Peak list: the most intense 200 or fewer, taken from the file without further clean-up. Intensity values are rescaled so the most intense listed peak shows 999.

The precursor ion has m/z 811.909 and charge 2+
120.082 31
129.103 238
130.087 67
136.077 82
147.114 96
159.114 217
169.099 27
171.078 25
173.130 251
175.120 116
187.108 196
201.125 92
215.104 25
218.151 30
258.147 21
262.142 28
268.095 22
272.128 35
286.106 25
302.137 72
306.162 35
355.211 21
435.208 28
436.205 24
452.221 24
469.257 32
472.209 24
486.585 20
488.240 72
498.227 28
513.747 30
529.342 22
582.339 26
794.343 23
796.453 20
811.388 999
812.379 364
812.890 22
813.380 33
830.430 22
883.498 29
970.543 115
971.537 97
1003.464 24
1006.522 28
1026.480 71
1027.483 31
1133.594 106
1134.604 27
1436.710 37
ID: SVDSTYSSTLLNHAK - confident, 99%
Chemical formula: C69H111N19O26
Monoisotopic mass: 1621.7948 Da
Share of listed intensity explained: 38%
Neutral mass: 1621.803 Da
Stretches of unproven order: S1-V2, S4-T5, S8-L10
Explained peaks: 147.114 y(1)+, 218.151 y(2)+, 355.211 y(3)+, 469.257 y(4)+, 582.339 y(5)+, 883.498 y(8)+, 970.543 y(9)+, 1133.594 y(10)+, 1436.710 y(13)+, 187.108 b(2)+, 302.137 b(3)+, 129.103 y(1)-H2O+, 130.087 y(1)-NH3+, 201.125 y(2)-NH3+, 452.221 y(4)-NH3+, 169.099 b(2)-H2O+, 472.209 b(5)-H2O+, 159.114 a(2)+, 215.104 VD internal, 136.077 Y immonium, 1134.604 y(10)+ 13C

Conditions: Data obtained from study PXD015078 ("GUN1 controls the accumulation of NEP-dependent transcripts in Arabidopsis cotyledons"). The sample comes from Arabidopsis thaliana. Conditions of this sample: strain: Col-0; genotype: wild type; material: seedlings (cotyledons); treatment: lincomycin; time: 6 days after sowing; extract: soluble protein fraction. enzyme=trypsin. Data were collected on Q Exactive.